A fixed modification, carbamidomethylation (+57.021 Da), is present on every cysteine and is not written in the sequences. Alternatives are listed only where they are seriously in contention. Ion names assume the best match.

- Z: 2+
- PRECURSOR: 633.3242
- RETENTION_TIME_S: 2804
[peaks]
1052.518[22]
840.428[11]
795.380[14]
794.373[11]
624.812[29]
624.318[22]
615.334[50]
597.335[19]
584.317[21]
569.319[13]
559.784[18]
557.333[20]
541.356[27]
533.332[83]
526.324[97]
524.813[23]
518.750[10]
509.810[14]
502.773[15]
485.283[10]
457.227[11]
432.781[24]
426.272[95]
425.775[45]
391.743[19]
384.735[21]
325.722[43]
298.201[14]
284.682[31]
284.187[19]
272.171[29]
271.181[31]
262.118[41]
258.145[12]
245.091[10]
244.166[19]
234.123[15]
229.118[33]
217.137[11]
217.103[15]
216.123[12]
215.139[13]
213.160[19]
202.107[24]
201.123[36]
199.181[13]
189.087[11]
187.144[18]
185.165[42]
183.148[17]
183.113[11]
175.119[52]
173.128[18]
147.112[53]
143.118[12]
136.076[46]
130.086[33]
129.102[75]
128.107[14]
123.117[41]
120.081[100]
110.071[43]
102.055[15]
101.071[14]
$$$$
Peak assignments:
y1 +R	175.119
y2 +P	272.171
y4 +LR	541.356
y9^2+	559.784
b2 +FN	262.118
y7-NH3	840.428
b2-NH3	245.091
a2	234.123
precursor-H2O^2+	624.318
precursor-NH3^2+	624.812
immonium F	120.081
Best hit: FNFNSDLRPR
Reliability: firm, 98%
Other possibilities: none found
Chemical formula: C56H84N18O16
Monoisotopic mass: 1264.6313 Da
Mass error: +2.0 ppm
Explained intensity: 20%
Cleavages seen: 5 of 9
Observed mass: 1264.634 Da

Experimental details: The sample is from Mus musculus. Conditions of this sample: strain: C57BL/6; material: jejunum enterocytes. The protease used was trypsin. Fragmented by HCD.